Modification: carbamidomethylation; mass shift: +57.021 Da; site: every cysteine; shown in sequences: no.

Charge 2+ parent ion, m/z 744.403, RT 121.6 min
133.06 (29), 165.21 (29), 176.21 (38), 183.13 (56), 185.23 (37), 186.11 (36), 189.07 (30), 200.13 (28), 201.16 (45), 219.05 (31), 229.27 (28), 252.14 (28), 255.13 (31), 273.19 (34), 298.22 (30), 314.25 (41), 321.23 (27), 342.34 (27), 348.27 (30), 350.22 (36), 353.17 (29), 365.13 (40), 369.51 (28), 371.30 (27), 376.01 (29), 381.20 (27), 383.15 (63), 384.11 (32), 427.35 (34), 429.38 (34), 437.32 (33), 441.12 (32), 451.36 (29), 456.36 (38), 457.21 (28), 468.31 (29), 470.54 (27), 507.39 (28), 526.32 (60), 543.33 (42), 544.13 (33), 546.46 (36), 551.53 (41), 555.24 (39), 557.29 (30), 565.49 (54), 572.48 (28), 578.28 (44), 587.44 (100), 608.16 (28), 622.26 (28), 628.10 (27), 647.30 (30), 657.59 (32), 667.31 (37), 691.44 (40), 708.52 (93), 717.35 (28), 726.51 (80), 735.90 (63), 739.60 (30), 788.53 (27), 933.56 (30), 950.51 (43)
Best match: LALEVFDLPATEGL (high)
PTMs: none; Elemental formula: C69H110N14O22; Intensity explained: 16%; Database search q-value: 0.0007; Neutral mass: 1486.791 Da
Assigned peaks:
133.06 29 ?
165.21 29 ?
176.21 38 ?
183.13 56 ?
185.23 37 b2
186.11 36 ?
189.07 30 y2
200.13 28 ?
201.16 45 ?
219.05 31 ?
229.27 28 ?
252.14 28 ?
255.13 31 ?
273.19 34 ?
298.22 30 b3
314.25 41 ?
321.23 27 ?
342.34 27 ?
348.27 30 ?
350.22 36 ?
353.17 29 ?
365.13 40 ?
369.51 28 ?
371.30 27 ?
376.01 29 ?
381.20 27 ?
383.15 63 ?
384.11 32 ?
427.35 34 b4
429.38 34 ?
437.32 33 ?
441.12 32 ?
451.36 29 ?
456.36 38 ?
457.21 28 ?
468.31 29 ?
470.54 27 ?
507.39 28 ?
526.32 60 b5
543.33 42 ?
544.13 33 ?
546.46 36 ?
551.53 41 ?
555.24 39 ?
557.29 30 ?
565.49 54 ?
572.48 28 ?
578.28 44 ?
587.44 100 y6
608.16 28 ?
622.26 28 ?
628.10 27 ?
647.30 30 ?
657.59 32 ?
667.31 37 ?
691.44 40 ?
708.52 93 ?
717.35 28 ?
726.51 80 ?
735.90 63 precursor-H2O 2+
739.60 30 ?
788.53 27 b7
933.56 30 ?
950.51 43 ?

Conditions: The protein sample was treated with trypsin for digestion. Fragmentation by HCD. Fragment m/z values are accurate only to about 0.5.